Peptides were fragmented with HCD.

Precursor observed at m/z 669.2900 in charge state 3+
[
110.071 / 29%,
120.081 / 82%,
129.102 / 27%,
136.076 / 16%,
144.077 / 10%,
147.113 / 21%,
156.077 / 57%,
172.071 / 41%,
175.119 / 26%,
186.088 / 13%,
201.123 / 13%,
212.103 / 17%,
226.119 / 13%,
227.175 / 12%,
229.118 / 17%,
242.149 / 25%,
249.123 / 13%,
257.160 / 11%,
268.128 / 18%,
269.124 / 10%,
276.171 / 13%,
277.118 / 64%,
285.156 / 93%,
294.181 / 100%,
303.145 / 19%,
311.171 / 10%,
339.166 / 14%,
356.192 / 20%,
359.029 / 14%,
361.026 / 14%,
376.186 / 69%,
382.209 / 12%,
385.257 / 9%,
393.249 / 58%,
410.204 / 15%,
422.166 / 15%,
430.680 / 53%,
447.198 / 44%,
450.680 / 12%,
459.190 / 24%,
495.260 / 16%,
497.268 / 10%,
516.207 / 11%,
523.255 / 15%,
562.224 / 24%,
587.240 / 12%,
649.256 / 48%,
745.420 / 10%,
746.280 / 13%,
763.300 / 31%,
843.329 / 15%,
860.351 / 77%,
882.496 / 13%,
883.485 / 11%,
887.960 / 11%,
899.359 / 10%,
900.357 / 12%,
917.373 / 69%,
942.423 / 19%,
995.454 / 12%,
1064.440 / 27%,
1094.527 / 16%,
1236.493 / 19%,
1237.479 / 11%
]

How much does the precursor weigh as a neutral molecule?
By the relation M = (m/z − 1.00728) × 3, M is 2004.848 Da.

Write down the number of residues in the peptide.
21 amino acid residues.

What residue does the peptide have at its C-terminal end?
Histidine (H).

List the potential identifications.
NGLAAGTGQGDFGPNSDGSFH - 99%

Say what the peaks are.
156.08 y1 +H | 303.15 y2 +F | 447.20 y4 +GS | 562.22 y5 +D | 649.26 y6 +S | 763.30 y7 +N | 860.35 y8 +P | 430.68 y8++ | 917.37 y9 +G | 459.19 y9++ | 1064.44 y10 +F | 1236.49 y12 +GD | 172.07 b2 +NG | 285.16 b3 +L | 356.19 b4 +A | 942.42 b11 | 746.28 y7-NH3 | 843.33 y8-NH3 | 422.17 y8-NH3++ | 899.36 y9-H2O | 450.68 y9-NH3++ | 268.13 b3-NH3 | 339.17 b4-NH3 | 410.20 b5-NH3 | 144.08 a2 | 257.16 a3 | 186.09 int(GQ) | 212.10 int(PN) | 242.15 int(GLA) | 269.12 int(GPN) | 110.07 imm(H) | 120.08 imm(F)

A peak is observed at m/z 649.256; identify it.
The peak at m/z 649.256 is the ion y6, which here means the last 6 residues (SDGSFH), charge 1+.

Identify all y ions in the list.
y1, y2, y4, y5, y6, y7, y8, y9, y10 and y12.

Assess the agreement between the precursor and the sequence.
Theoretical m/z = 669.2927, thus error = -4.0 ppm.